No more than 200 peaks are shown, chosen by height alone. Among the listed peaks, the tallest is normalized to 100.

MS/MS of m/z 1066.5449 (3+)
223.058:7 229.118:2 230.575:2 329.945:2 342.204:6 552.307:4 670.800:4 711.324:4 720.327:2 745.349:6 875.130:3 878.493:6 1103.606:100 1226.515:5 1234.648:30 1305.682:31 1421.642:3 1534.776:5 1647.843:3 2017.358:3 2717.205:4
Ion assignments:
y8 878.493
y10 1103.606
y10(2+) 552.307
y11 1234.648
y12 1305.682
y27(2+) 1534.776
b6 720.327
b10 1226.515
b12-17 1421.642
b12-17(2+) 711.324
DL internal 229.118
LLD internal 342.204
Proposed peptide: EAYKNNNNYDLVLLDIAMPQFSGLDVLK [0.90]
Modified residues: none
Precursor mass error: +0.4 ppm
Backbone bonds with an ion: 7 of 27
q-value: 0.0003
Taxon: Nitrososphaera viennensis

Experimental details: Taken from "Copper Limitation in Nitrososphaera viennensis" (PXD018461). The sample originates from Nitrososphaera viennensis EN76. Cleaved with trypsin. Mass spectrometer: Q Exactive Plus. Peaks come from MaxQuant's processed lists, in which most multiply charged fragments are given as 1+.